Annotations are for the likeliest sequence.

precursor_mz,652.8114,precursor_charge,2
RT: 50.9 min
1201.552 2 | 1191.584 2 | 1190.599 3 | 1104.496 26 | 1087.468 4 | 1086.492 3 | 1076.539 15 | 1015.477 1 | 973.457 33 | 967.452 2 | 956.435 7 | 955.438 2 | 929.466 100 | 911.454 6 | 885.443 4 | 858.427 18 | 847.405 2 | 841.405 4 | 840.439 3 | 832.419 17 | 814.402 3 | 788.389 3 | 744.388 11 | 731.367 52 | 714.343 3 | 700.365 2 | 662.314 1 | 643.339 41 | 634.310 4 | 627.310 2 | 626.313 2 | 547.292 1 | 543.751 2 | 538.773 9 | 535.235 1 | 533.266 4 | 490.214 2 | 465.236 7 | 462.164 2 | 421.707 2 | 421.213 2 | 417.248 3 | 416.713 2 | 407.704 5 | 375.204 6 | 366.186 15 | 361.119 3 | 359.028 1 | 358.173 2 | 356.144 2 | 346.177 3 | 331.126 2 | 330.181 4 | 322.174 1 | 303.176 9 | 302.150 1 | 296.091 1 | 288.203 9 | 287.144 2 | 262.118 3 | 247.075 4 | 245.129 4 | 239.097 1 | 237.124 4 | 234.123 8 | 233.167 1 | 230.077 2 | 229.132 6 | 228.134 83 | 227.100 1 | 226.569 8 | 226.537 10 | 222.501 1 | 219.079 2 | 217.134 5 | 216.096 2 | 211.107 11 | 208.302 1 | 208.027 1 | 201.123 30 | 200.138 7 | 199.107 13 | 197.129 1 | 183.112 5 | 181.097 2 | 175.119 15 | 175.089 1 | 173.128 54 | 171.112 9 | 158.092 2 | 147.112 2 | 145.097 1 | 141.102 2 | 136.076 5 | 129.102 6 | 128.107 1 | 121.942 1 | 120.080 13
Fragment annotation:
175.119 y1+ +R
288.203 y2+ +I
417.248 y3+ +E
643.339 y5+ +PE
322.174 y5++
744.388 y6+ +T
858.427 y7+ +N
973.457 y8+ +D
1104.496 y9+ +M
201.123 b2+ +SL
158.092 y1-NH3+
626.313 y5-NH3+
841.405 y7-NH3+
955.438 y8-H2O+
956.435 y8-NH3+
1086.492 y9-H2O+
1087.468 y9-NH3+
543.751 y9-H2O++
183.112 b2-H2O+
173.128 a2+
331.126 internal-DNT
356.144 internal-PEE
361.119 internal-MDN
462.164 internal-MDNT
Shortlist:
- SLMDNTPEEIR (0.99)
PTMs: none; Chemical formula: C53H89N15O21S; Calculated mass: 1303.6078 Da; Precursor error: +0.3 ppm; Cleavages seen: 8 of 10; From protein: Ornithine carbamoyltransferase (argF, H9UC34); Residues: 12-22; Protein's organism: Fervidobacterium pennivorans; Precursor neutral mass: 1303.608 Da; Specificity: one end was not made by the enzyme

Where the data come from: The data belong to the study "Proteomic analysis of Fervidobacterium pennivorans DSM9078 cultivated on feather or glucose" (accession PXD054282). Origin (species): Fervidobacterium pennivorans DSM 9078. Experimental condition: strain: DSM 9078; genome: CP003260. For digestion, trypsin was used. Acquired on Orbitrap Exploris 480.